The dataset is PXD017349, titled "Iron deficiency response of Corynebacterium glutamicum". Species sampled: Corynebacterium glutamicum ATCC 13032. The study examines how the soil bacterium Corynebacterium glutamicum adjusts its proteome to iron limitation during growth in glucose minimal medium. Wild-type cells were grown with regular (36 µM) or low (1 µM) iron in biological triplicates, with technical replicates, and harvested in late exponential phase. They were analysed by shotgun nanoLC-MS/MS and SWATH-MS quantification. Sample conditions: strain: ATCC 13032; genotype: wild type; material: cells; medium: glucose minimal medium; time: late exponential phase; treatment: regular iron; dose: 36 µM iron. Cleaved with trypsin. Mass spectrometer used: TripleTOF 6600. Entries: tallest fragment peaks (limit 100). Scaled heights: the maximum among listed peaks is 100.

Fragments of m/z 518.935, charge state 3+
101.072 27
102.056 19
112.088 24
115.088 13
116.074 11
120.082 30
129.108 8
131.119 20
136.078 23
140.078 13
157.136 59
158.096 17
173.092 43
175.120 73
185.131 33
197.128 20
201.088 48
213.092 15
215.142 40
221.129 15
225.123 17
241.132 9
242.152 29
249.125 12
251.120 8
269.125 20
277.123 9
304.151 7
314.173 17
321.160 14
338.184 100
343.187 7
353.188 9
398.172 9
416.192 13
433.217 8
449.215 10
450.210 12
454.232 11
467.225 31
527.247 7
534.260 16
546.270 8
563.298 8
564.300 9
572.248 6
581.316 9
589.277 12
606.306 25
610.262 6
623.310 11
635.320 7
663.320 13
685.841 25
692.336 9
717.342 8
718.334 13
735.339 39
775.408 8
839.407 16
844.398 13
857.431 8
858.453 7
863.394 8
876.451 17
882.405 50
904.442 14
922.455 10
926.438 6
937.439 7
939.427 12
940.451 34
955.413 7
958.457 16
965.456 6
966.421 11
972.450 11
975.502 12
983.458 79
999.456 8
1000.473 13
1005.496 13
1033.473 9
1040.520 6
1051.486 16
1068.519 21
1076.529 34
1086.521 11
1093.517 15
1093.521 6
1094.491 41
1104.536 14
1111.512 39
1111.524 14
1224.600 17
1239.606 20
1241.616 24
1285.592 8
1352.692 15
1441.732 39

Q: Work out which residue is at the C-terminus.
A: It is arginine (R).

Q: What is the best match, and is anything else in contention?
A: IAELQTFEREYR [very strong, 99%]

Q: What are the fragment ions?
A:
ion	m/z
immonium Q	101.072
immonium E	102.056
immonium R-NH3	112.088
immonium F	120.082
immonium Y	136.078
a_2	157.136
y_1	175.120
b_2	185.131
b_3	314.173
y_2-NH3	321.160
y_2	338.184
y_3-H2O	449.215
y_3	467.225
y_4-NH3	606.306
y_10++	685.841
y_5-NH3	735.339
y_6-NH3	882.405
y_7-NH3	983.458
y_7	1000.473
y_8-NH3	1111.512
y_9-NH3	1224.600
y_9	1241.616
y_11	1441.732

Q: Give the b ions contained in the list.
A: b2 and b3.